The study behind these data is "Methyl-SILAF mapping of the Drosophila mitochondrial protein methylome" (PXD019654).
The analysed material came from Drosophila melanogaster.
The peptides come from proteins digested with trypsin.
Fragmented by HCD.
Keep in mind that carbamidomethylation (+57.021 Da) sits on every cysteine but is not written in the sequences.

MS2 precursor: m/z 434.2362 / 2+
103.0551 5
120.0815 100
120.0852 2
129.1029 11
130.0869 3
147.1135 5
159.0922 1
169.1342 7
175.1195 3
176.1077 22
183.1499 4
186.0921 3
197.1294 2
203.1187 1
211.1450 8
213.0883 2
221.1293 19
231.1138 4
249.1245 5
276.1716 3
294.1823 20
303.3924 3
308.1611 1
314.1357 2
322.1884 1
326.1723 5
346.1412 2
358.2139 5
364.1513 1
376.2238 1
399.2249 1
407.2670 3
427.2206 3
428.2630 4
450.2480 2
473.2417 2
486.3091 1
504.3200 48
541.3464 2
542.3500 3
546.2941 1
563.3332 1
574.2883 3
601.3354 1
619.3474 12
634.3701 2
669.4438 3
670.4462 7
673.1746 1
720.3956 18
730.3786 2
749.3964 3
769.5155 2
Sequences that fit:
1) FTDPLKF: 0.60
2) FTDLLMK: 0.05
Observed mass: 866.458 Da
Assigned peaks, taking the likeliest candidate: 120.0815 immonium F | 183.1499 int PL-CO | 211.1450 int PL | 213.0883 int DP | 221.1293 a2 | 231.1138 b2-H2O | 249.1245 b2 | 276.1716 y2-H2O | 294.1823 y2 | 314.1357 int TDP | 326.1723 int DPL | 346.1412 b3-H2O | 364.1513 b3 | 407.2670 y3 | 427.2206 int TDPL | 486.3091 y4-H2O | 504.3200 y4 | 546.2941 a5 | 574.2883 b5 | 601.3354 y5-H2O | 619.3474 y5 | 720.3956 y6